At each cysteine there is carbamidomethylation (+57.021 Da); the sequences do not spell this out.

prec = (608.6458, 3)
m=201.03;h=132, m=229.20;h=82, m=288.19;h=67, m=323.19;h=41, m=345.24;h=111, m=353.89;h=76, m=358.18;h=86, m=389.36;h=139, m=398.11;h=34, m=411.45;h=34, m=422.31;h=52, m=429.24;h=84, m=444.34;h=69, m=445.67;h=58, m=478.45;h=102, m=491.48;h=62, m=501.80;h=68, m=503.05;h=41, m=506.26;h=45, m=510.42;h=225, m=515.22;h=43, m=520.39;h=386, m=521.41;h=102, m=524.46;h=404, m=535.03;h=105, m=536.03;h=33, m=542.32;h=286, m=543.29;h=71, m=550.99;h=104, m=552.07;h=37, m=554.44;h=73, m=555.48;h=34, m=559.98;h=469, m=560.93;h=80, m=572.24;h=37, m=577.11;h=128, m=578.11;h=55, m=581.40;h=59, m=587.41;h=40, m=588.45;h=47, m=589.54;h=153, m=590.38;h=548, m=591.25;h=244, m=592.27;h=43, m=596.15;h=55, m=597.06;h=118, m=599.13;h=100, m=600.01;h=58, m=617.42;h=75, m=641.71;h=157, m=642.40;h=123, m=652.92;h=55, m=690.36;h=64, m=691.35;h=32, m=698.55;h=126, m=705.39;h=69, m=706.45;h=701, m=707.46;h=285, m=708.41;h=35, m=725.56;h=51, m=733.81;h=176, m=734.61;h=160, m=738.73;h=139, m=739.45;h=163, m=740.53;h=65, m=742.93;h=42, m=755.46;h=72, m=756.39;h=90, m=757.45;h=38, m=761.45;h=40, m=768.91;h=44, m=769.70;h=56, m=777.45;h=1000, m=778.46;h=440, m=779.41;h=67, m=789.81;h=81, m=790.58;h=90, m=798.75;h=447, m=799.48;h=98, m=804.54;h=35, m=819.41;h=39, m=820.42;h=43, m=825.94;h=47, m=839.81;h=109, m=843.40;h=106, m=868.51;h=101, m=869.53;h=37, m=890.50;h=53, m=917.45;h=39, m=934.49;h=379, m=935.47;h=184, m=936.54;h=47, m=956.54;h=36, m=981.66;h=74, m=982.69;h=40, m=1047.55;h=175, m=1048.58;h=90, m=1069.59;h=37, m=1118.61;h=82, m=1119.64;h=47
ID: DLEALYDNIAWPLYK
Probability correct: 0.99
Could also be: none found
Modified residues: none
Formula: C87H126N18O25
Calculated monoisotopic mass: 1822.9142 Da
Precursor error: +0.8 ppm
Explained intensity: 53%
Cleavages seen: 10 of 14
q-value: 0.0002
From protein: S1 motif domain-containing protein (CHLRE_12g490000v5, A0A2K3D261)
Neutral mass: 1822.916 Da
Order taken from the database: D1-L2, P12-K15
Peak labels: 229.20: b2; 358.18: b3; 389.36: y6^2+; 429.24: b4; 520.39: y4; 521.41: y4 isotope; 524.46: b9^2+; 542.32: b5; 543.29: b5 isotope; 550.99: b10-18^2+; 559.98: b10^2+; 652.92: b11^2+; 698.55: y11^2+; 705.39: b6; 706.45: y5; 707.46: y5 isotope; 733.81: y12^2+; 777.45: y6; 778.46: y6 isotope; 798.75: y13^2+; 820.42: b7; 890.50: y7; 934.49: b8; 935.47: b8 isotope; 1047.55: b9; 1048.58: b9 isotope; 1118.61: b10

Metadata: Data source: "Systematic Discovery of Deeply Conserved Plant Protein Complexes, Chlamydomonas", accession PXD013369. The biological material was derived from Chlamydomonas reinhardtii. Proteolytic enzyme: trypsin. Fragment tolerance: 0.5 m/z.